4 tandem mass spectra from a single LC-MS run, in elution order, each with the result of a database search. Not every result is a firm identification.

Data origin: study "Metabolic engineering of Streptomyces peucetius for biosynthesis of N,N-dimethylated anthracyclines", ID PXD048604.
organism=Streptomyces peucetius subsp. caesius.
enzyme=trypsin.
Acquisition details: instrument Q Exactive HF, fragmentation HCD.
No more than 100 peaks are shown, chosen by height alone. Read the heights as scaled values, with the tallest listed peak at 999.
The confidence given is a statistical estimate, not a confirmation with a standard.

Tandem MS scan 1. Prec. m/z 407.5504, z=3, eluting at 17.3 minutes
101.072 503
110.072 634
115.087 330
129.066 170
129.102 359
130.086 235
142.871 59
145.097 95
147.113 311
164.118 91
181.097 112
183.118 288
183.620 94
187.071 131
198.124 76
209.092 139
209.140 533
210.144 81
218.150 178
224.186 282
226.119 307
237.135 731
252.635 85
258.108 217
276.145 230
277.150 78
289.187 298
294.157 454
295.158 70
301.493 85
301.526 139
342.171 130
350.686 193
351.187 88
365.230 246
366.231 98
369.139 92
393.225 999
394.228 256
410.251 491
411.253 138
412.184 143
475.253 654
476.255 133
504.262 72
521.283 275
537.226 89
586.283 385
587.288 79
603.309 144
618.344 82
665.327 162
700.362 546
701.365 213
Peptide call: HVGVQPQGEAAK
Reliability: 0.99
Modifications: none | Elemental formula: C52H85N17O17 | Mass error: -1.3 ppm | Taxon: Streptomyces peucetius | Termini: one end was not made by the enzyme
Fragment annotation: immonium Q = 101.072; immonium H = 110.072; y1-H2O+ = 129.102; y1-NH3+ = 130.086; y3++ = 145.097; y1+ = 147.113; GE internal = 187.071; QP-CO internal = 198.124; a2+ = 209.140; a2+ isotope = 210.144; y2+ = 218.150; QP internal = 226.119; b2+ = 237.135; b5-NH3++ = 252.635; GEA internal = 258.108; b3-H2O+ = 276.145; b3-H2O+ isotope = 277.150; y3+ = 289.187; b3+ = 294.157; b3+ isotope = 295.158; y7-NH3++ = 342.171; y7++ = 350.686; y7++ isotope = 351.187; a4+ = 365.230; a4+ isotope = 366.231; b4+ = 393.225; b4+ isotope = 394.228; PQGE internal = 412.184; y5+ = 475.253; y5+ isotope = 476.255; b5-NH3+ = 504.262; b5+ = 521.283; y6-NH3+ = 586.283; y6-NH3+ isotope = 587.288; y6+ = 603.309; y7+ = 700.362; y7+ isotope = 701.365

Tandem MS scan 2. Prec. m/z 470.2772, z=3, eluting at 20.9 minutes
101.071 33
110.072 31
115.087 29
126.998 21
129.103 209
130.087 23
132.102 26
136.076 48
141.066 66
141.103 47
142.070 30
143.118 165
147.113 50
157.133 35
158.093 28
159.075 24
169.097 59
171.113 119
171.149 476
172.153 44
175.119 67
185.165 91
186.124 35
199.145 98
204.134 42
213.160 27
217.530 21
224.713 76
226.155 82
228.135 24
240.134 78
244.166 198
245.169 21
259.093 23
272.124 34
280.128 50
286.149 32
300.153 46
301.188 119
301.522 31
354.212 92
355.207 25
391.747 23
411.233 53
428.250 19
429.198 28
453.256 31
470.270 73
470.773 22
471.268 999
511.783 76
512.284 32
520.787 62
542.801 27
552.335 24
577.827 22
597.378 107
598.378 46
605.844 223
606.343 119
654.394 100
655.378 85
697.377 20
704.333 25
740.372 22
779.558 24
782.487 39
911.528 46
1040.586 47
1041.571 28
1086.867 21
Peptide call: VVGLEEKPK(+57.02)QPK
Reliability: 0.55
Alternative assignments: VVGLEEK(+57.02)PKQPK (0.20)
Localization is not certain.
Fragment annotation for the leading candidate: immonium Q = 101.071; y1-H2O+ = 129.103; y1-NH3+ = 130.087; y1+ = 147.113; a2+ = 171.149; a2+ isotope = 172.153; b2+ = 199.145; y2-H2O+ = 226.155; y2+ = 244.166; y2+ isotope = 245.169; GLE internal = 300.153; y3-H2O+ = 354.212; y6++ = 391.747; PK(+57.02)Q internal = 411.233; GLEE internal = 429.198; y8-H2O++ = 511.783; y8-H2O++ isotope = 512.284; y8++ = 520.787; y10++ = 605.844; y10++ isotope = 606.343; y5+ = 654.394; y11++ = 655.378; y6+ = 782.487; y7+ = 911.528

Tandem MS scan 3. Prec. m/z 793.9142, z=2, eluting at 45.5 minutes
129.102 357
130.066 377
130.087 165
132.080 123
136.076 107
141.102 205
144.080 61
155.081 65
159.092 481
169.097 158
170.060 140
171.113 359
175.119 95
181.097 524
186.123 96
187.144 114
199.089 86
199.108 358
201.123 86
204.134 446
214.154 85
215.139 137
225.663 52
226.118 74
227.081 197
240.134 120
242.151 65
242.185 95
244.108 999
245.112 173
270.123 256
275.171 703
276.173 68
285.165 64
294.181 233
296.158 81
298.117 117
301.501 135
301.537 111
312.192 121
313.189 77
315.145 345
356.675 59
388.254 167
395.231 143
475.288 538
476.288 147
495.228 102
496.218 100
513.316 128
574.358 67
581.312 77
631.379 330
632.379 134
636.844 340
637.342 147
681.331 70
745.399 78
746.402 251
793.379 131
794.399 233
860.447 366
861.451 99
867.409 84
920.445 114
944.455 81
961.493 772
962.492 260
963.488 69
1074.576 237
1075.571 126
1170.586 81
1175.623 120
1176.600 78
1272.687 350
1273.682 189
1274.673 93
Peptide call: unidentified

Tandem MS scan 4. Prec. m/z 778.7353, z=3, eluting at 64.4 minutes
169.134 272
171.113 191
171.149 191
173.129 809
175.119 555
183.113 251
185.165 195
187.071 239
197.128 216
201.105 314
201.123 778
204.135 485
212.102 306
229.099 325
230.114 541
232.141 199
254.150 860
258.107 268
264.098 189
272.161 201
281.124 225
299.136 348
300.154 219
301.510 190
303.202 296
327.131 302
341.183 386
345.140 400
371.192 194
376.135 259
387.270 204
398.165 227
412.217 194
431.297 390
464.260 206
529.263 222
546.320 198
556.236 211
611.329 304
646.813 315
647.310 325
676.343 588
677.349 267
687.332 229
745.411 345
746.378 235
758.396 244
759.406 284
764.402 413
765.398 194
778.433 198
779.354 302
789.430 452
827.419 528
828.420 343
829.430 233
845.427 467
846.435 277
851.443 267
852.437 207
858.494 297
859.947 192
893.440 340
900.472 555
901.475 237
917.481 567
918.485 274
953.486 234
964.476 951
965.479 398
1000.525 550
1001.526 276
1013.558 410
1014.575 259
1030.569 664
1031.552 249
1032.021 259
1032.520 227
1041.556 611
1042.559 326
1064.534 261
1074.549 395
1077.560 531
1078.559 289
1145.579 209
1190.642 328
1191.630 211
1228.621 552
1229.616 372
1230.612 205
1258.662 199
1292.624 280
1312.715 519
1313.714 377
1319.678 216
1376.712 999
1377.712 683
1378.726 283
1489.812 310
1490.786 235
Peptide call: ASISAADTQIGELIAEAM(+15.99)DKVGK
Reliability: 0.99
Modifications: oxidation on M18 | Elemental formula: C98H168N26O37S | Mass error: +2.4 ppm | Termini: one end was not made by the enzyme
Fragment annotation: y2+ = 204.135; SAA-H2O internal = 212.102; SAA internal = 230.114; b3-H2O+ = 254.150; AAD internal = 258.107; b3+ = 272.161; IGE internal = 300.154; y3+ = 303.202; DTQ-H2O internal = 327.131; b4-H2O+ = 341.183; DTQ internal = 345.140; b5-H2O+ = 412.217; y4+ = 431.297; y5+ = 546.320; y6-NH3+ = 676.343; y6-NH3+ isotope = 677.349; y14++ = 745.411; y7-H2O+ = 746.378; y7+ = 764.402; y16-NH3++ = 851.443; y16++ = 859.947; y8+ = 893.440; y9+ = 964.476; y9+ isotope = 965.479; y10-CH4SO+ = 1013.558; y20++ = 1032.021; y20++ isotope = 1032.520; y10+ = 1077.560; y10+ isotope = 1078.559; y11+ = 1190.642; y13-CH4SO+ = 1312.715; y13-CH4SO+ isotope = 1313.714; y12+ = 1319.678; y13+ = 1376.712; y13+ isotope = 1377.712; y13+ 2nd isotope = 1378.726; y14+ = 1489.812